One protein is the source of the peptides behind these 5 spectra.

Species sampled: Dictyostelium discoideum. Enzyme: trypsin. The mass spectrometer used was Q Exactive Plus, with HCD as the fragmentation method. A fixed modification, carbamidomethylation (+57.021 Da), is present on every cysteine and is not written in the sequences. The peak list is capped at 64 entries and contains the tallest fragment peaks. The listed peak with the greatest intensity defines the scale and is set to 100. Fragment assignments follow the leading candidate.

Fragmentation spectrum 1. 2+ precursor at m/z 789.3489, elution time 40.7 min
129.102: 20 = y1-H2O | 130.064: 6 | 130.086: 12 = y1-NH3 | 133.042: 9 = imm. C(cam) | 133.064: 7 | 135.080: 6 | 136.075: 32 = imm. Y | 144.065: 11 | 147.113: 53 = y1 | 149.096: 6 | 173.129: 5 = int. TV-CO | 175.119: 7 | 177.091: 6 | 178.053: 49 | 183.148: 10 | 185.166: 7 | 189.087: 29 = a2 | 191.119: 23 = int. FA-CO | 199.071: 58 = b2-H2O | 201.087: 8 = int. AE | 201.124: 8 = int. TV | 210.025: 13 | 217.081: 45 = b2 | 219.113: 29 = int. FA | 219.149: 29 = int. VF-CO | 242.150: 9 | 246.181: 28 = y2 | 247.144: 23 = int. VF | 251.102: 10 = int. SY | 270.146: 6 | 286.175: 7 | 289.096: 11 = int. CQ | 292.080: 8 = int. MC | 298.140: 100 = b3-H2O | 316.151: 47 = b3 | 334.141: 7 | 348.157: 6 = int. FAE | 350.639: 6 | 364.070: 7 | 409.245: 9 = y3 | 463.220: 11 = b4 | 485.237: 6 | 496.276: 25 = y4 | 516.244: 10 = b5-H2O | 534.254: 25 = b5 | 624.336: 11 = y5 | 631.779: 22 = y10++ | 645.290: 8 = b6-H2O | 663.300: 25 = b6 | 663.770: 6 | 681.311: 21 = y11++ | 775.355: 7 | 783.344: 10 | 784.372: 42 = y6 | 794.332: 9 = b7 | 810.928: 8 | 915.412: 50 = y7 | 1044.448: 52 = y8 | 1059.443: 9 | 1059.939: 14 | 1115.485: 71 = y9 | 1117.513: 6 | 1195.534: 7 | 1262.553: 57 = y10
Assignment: DTVFAEMCQSYVK
Match confidence: almost certain
Also possible: none close

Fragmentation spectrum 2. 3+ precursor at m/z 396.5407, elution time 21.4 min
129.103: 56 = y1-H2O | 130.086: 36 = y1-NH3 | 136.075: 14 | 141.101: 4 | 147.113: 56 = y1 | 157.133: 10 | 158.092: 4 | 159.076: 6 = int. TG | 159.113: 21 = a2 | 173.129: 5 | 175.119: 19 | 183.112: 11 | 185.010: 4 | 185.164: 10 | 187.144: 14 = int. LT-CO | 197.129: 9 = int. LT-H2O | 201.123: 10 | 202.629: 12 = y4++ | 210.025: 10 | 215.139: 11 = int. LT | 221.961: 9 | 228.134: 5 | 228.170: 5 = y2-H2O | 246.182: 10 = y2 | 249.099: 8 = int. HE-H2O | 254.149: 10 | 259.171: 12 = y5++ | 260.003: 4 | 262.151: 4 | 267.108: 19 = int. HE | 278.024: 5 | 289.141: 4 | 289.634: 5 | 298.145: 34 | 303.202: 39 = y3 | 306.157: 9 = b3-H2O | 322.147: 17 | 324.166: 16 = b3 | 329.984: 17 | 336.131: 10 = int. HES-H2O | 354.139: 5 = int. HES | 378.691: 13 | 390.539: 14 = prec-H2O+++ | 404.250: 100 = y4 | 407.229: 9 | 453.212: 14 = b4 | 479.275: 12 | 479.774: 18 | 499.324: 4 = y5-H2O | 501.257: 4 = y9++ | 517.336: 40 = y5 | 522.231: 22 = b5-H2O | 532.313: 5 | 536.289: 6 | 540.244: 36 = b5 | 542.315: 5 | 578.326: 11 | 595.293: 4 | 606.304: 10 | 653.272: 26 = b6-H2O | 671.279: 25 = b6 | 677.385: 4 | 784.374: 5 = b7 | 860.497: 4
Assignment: SVHESMLTGVK
Match confidence: almost certain
Also possible: none close

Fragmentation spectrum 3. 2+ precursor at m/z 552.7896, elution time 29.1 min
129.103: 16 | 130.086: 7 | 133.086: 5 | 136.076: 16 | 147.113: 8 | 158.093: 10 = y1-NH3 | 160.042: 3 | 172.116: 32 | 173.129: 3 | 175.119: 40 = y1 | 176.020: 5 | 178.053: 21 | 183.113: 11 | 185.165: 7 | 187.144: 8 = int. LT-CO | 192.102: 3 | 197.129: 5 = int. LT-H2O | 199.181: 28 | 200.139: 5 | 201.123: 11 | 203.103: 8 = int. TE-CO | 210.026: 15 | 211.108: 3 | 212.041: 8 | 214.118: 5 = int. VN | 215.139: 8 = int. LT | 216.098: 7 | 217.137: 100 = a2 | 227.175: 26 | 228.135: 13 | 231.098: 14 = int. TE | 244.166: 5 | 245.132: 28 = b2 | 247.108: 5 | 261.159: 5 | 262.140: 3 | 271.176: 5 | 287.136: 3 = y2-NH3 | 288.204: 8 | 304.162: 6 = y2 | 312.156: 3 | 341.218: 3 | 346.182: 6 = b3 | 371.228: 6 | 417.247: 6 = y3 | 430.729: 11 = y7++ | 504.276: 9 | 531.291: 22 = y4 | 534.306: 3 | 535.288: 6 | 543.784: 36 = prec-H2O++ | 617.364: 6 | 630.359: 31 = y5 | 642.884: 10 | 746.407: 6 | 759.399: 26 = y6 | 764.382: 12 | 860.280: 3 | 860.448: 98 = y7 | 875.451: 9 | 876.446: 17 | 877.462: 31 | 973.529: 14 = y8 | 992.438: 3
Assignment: MLTEVNIER
Match confidence: almost certain
Also possible: none close
Likely also present: LNEELSELR, charge 2, m/z 551.79; its peaks: b2 228.135, y2 288.204, y4 504.276, y5 617.364, y6 746.407, y7 875.451

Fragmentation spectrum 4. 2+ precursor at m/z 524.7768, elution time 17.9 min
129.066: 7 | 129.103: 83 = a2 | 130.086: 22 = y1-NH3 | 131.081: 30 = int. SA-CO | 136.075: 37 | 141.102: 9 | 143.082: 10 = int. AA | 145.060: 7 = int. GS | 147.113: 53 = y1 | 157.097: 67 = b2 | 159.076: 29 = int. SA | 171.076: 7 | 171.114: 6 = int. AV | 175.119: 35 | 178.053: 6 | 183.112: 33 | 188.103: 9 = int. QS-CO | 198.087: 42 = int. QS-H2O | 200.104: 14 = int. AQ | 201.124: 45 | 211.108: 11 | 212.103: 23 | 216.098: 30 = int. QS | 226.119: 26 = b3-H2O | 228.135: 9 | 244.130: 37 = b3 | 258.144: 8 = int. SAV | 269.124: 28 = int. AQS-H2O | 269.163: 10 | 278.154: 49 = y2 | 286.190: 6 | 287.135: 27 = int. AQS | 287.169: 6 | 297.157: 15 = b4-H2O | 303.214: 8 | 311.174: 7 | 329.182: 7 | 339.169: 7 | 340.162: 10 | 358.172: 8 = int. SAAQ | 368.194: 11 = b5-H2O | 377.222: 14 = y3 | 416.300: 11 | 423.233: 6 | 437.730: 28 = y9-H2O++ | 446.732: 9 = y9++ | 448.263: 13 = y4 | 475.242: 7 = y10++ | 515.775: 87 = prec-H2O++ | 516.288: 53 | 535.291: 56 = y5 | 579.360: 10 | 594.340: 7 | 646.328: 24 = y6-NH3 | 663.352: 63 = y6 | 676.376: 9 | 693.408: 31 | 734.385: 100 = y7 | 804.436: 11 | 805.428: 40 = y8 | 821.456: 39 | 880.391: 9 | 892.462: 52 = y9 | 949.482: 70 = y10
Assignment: VGSAAQSAVMK
Match confidence: almost certain
Also possible: none close

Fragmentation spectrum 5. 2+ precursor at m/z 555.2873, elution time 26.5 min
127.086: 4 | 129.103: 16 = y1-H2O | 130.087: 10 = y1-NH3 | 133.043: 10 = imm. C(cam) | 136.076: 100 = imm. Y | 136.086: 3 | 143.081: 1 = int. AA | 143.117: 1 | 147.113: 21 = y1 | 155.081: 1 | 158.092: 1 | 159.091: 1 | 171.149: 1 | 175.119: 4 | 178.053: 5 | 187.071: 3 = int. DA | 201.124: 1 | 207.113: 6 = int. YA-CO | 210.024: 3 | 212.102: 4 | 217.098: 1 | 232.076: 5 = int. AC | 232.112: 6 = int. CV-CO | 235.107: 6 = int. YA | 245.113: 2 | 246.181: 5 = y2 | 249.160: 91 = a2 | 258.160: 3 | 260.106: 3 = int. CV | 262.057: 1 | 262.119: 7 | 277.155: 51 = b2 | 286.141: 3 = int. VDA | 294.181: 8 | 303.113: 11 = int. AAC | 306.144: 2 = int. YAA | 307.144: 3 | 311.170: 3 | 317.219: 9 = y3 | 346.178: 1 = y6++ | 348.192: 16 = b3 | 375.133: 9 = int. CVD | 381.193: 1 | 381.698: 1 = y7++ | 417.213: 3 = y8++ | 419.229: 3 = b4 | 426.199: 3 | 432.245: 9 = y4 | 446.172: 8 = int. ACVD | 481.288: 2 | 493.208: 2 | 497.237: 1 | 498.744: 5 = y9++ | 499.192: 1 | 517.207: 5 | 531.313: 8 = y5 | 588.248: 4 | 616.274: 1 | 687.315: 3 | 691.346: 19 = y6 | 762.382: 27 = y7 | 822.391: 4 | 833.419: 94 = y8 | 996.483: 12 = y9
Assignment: LYAACVDAVK
Match confidence: almost certain
Also possible: none close

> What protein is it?
ATP synthase subunit alpha, mitochondrial (atp1, Q9XPJ9).

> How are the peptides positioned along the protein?
MLTEVNIER (6-14), SVHESMLTGVK (160-170), VGSAAQSAVMK (386-396), LYAACVDAVK (492-501), DTVFAEMCQSYVK (507-519).

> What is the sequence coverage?
They cover 54 of 519 residues (10%).